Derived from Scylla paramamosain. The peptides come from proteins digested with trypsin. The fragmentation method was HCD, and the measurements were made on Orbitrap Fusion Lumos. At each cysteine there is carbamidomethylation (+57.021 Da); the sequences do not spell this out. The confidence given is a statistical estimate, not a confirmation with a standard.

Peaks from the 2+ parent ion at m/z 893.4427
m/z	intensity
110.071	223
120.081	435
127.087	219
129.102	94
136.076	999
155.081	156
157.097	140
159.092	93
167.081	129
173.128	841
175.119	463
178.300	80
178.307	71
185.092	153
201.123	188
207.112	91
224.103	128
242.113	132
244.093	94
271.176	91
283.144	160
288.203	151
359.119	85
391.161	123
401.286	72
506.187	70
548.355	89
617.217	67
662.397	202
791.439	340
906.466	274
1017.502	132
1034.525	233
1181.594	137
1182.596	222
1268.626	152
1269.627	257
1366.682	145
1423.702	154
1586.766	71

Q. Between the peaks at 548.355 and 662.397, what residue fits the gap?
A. A difference of 114.042 is observed; it matches asparagine (N), residue mass 114.043.

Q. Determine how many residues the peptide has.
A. Its length is 15 residues.

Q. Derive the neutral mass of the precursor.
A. M = (m/z − 1.00728) × 2 = 1784.871 Da.

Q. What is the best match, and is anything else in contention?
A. SIYGPSFQDENFILR
Confidence in the match: near certain, 99%

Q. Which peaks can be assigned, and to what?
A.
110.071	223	?
120.081	435	imm(F)
127.087	219	int(GP-CO)
129.102	94	?
136.076	999	imm(Y)
155.081	156	int(GP)
157.097	140	int(PS-CO)
159.092	93	?
167.081	129	int(PS-H2O)
173.128	841	a2
175.119	463	y1
178.300	80	?
178.307	71	?
185.092	153	int(PS)
201.123	188	b2
207.112	91	?
224.103	128	int(GPS-H2O)
242.113	132	int(GPS)
244.093	94	int(QD)
271.176	91	y2-NH3
283.144	160	?
288.203	151	y2
359.119	85	int(DEN)
391.161	123	int(FQD)
401.286	72	y3
506.187	70	int(DENF)
548.355	89	y4
617.217	67	?
662.397	202	y5
791.439	340	y6
906.466	274	y7
1017.502	132	y8-NH3
1034.525	233	y8
1181.594	137	y9
1182.596	222	?
1268.626	152	y10
1269.627	257	?
1366.682	145	?
1423.702	154	?
1586.766	71	?

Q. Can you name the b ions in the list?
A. b2.

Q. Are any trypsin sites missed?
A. No, none.